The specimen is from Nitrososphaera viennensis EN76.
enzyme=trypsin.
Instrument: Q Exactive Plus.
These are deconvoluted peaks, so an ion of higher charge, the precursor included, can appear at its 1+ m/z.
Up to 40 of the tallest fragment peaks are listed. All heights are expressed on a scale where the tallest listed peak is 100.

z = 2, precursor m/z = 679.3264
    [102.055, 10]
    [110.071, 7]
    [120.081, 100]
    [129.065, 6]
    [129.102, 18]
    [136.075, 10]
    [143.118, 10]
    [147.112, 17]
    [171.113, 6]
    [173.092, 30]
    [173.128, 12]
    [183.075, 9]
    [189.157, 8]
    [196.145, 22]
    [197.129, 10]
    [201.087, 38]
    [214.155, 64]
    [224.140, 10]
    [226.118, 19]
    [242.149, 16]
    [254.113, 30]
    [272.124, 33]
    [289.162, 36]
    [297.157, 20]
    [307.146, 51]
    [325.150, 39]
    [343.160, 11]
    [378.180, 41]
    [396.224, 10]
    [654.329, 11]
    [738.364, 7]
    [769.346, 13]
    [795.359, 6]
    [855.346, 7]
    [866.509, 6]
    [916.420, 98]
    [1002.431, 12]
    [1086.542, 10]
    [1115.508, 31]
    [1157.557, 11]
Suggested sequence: EAAAVFDYLAC(cam)K
Reliability: confident
PTMs: carbamidomethylation on C11
Molecular formula: C61H92N14O19S
Calculated monoisotopic mass: 1356.6384 Da
Mass error: -0.1 ppm
Cleavages seen: 9 of 11
Order not shown by the fragments: E1-A2, Y8-L9
Annotation: y(1) = 147.112, y(2) = 307.146, y(3) = 378.180, y(5) = 654.329, y(6) = 769.346, y(7) = 916.420, y(9) = 1086.542, y(10) = 1157.557, b(2) = 201.087, b(3) = 272.124, b(4) = 343.160, y(1)-H2O = 129.102, b(2)-H2O = 183.075, b(3)-H2O = 254.113, b(4)-H2O = 325.150, a(1) = 102.055, a(2) = 173.092, internal-AV-CO = 143.118, internal-AV = 171.113, internal-AAV = 242.149, F immonium = 120.081, Y immonium = 136.075